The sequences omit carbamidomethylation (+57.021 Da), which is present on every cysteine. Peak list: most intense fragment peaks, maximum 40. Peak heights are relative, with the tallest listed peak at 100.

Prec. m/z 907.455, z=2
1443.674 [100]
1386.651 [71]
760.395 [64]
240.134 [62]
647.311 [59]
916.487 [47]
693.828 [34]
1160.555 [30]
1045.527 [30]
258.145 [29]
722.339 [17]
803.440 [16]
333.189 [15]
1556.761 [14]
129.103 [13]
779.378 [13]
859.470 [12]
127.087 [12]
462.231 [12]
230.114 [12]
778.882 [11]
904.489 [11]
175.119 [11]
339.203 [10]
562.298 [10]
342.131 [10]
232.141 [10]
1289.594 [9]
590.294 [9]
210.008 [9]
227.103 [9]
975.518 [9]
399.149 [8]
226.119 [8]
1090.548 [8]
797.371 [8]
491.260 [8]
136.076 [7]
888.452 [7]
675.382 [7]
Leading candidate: ASVLGPEDEGVLGQETGR 99%
Modified residues: none | Elemental formula: C75H124N22O30 | Monoisotopic mass: 1812.8854 Da | Explained intensity: 81% | Source protein: GYF domain-containing protein (TGGT1_298610, S7ULJ6) | Residues: 780-797 | Organism: Toxoplasma gondii
Assigned peaks: 175.119 y(1) | 227.103 int(PE) | 232.141 y(2) | 240.134 b(3)-H2O | 258.145 b(3) | 333.189 y(3) | 342.131 int(PED) | 399.149 int(GPED) | 462.231 y(4) | 590.294 y(5) | 647.311 y(6) | 693.828 y(13)++ | 722.339 y(14)++ | 760.395 y(7) | 778.882 y(15)++ | 779.378 y(15)++ M+1 | 859.470 y(8) | 916.487 y(9) | 1045.527 y(10) | 1160.555 y(11) | 1289.594 y(12) | 1386.651 y(13) | 1443.674 y(14) | 1556.761 y(15)

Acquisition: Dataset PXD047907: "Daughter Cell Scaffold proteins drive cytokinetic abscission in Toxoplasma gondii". Sample: Toxoplasma gondii GT1. Sample conditions: material: tachyzoites. The protease used was trypsin. Spectra were acquired on Q Exactive.